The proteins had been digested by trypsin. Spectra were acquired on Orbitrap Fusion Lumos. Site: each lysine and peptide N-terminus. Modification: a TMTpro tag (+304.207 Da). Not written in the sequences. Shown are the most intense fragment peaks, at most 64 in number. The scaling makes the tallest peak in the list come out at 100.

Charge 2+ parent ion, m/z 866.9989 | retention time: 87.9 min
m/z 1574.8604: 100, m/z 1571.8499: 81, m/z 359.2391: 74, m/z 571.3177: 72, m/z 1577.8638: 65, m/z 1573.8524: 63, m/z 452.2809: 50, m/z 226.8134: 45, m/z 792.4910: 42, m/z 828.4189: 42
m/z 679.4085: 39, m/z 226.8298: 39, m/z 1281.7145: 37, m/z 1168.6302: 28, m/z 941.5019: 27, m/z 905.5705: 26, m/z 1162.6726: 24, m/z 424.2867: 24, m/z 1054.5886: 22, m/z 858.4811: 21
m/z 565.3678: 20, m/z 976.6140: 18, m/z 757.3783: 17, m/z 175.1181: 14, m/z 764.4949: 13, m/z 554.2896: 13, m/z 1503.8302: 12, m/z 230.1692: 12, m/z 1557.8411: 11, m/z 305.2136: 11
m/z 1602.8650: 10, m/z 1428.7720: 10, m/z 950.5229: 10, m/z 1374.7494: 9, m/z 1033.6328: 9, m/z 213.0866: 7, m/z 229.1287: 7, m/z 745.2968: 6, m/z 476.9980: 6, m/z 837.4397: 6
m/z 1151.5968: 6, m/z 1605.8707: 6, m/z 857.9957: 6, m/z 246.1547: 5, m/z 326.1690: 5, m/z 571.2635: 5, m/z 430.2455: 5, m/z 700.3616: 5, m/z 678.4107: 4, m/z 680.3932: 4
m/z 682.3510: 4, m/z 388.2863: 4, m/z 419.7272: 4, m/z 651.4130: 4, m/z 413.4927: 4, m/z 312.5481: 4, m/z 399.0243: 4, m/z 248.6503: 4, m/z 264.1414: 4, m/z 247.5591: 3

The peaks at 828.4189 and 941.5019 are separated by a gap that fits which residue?
That is a gap of 113.0830, so it matches leucine or isoleucine (L/I) (residue mass 113.0841).

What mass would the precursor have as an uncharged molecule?
1731.983 Da. Working: subtract the proton mass 1.00728 from the m/z, then multiply by 2.

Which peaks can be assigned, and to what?
mz,ion
175.1181,y1
213.0866,int. PD
229.1287,y2-NH3
246.1547,y2
305.2136,tag ion
326.1690,int. PDI
359.2391,y3
424.2867,a1
452.2809,b1
554.2896,y5-NH3
565.3678,b2
571.3177,y5
651.4130,a3
679.4085,b3
682.3510,y6-H2O
700.3616,y6
757.3783,y7
764.4949,a4
792.4910,b4
828.4189,y8
857.9957,parent-H2O++
858.4811,parent-NH3++
905.5705,b5
941.5019,y9
976.6140,b6
1033.6328,b7
1054.5886,y10
1151.5968,y11-NH3
1162.6726,b8
1168.6302,y11
1281.7145,y12
1374.7494,b10

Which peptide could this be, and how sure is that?
FLNLIAGEPDIAR (0.99)

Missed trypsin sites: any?
No, none.

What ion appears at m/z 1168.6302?
Peak at m/z 1168.6302, assigned y11: the last 11 residues (NLIAGEPDIAR), charge 1+.